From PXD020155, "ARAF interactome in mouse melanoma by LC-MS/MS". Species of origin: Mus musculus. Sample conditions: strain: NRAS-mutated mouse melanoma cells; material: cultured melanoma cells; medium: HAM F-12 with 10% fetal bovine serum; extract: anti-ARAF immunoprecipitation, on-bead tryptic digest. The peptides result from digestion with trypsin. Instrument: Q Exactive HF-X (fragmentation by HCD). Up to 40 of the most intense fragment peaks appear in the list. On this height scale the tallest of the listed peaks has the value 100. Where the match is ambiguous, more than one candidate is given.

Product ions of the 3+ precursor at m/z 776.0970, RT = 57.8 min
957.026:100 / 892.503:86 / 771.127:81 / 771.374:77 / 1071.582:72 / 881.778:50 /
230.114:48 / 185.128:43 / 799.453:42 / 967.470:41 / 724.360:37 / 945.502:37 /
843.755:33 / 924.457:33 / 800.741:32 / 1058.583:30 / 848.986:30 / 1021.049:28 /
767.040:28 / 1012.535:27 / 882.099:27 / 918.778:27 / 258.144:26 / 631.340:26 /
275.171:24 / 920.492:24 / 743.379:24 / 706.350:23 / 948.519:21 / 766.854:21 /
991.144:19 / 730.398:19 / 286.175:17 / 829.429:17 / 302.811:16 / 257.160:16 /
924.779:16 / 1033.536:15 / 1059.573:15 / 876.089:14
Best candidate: AITQESVNGRIVLSQVNEIQK
Match probability: 99%
Formula: C99H172N30O34; Mass error: +1.7 ppm; Cleavages seen: 10 of 20; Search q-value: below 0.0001; Protein: Keratin, type I cytoskeletal 23 (Krt23, Q99PS0); Species: Mus musculus; Observed mass: 2325.269 Da
Peak assignments: 185.13 [b2], 230.11 [int. TQ], 257.16 [y2-18], 258.14 [y2-17], 275.17 [y2], 286.18 [b3], 631.34 [y5], 799.45 [y14^2], 848.99 [y15^2], 892.50 [y16^2], 945.50 [y8], 948.52 [y17-17^2], 957.03 [y17^2], 1012.54 [y18-17^2], 1021.05 [y18^2], 1058.58 [y9], 1071.58 [y19^2]